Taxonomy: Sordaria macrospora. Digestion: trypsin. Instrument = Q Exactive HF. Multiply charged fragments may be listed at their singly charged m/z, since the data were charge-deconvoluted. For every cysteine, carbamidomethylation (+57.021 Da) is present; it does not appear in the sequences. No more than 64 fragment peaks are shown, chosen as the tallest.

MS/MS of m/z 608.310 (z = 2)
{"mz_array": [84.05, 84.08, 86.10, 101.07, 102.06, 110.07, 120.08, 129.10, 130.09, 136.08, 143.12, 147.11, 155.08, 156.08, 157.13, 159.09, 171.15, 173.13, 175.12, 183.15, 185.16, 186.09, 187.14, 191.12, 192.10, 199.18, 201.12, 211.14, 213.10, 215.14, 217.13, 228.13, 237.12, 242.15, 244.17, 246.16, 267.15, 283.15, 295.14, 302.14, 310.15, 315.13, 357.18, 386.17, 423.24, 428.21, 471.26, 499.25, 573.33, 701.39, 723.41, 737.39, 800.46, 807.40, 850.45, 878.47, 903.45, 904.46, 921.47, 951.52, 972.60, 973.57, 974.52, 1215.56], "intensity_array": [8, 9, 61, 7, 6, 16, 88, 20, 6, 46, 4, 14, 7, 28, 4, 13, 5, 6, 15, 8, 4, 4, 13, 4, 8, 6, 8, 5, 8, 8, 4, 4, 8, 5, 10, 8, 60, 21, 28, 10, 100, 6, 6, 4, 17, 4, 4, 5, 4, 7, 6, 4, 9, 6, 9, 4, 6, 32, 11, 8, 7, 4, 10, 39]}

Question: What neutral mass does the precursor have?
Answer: From (m/z − 1.00728) × 2 we get 1214.605 Da.

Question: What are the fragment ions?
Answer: 84.05 -> imm(E-H2O); 86.10 -> imm(L/I); 101.07 -> imm(Q); 102.06 -> imm(E); 110.07 -> imm(H); 120.08 -> imm(F); 155.08 -> int. PG; 156.08 -> y1; 183.15 -> int. LP-CO; 186.09 -> int. GQ; 211.14 -> int. LP; 213.10 -> y2; 267.15 -> a2; 295.14 -> b2; 310.15 -> y3; 315.13 -> int. GQE; 386.17 -> int. AGQE; 423.24 -> y4; 428.21 -> int. GQEI; 850.45 -> y8; 904.46 -> y9-NH3; 921.47 -> y9

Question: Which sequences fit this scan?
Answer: FFAGQEILPGH (confidence 0.99)

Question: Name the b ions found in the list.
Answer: b2.

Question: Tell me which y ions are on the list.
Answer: y1, y2, y3, y4, y8 and y9.